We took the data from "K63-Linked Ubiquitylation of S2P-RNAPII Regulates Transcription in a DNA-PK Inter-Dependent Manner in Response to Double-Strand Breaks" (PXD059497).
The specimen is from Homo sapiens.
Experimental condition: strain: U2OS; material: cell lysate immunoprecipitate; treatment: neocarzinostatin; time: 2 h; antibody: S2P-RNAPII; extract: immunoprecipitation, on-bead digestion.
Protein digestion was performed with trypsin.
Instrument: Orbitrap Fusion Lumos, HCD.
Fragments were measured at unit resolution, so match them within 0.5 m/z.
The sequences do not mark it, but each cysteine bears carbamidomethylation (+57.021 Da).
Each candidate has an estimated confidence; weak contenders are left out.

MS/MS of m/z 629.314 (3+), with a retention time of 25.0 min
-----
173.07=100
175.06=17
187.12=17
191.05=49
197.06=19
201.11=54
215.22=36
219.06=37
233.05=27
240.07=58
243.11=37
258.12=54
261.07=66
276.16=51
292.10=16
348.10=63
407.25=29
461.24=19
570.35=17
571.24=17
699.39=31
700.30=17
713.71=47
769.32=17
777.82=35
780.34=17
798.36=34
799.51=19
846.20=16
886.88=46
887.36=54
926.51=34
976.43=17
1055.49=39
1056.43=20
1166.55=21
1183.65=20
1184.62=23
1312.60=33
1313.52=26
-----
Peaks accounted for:
* 173.07 = a2
* 887.36 = y14^2
* 258.12 = y2-H2O
* 201.11 = b2
* 276.16 = y2
* 713.71 = y11^2
* 1055.49 = y8
* 777.82 = y12^2
* 798.36 = y6
* 926.51 = y7
* 1312.60 = y10
* 699.39 = y5
* 407.25 = y3
* 1313.52 = y10 13C
* 1166.55 = y9-NH3
* 1183.65 = y9
* 1056.43 = y8 13C
* 461.24 = b4
* 799.51 = y6 13C
* 780.34 = y6-H2O
* 700.30 = y5 13C
* 570.35 = y4
Putative peptide: LSMEIEKEKVEYMEK
Probability correct: 0.99
PTMs: none
Formula: C82H136N18O28S2
Protein match: Merlin (NF2, P35240)
Neutral mass: 1884.920 Da
Residues whose order the peaks leave open: E14-K15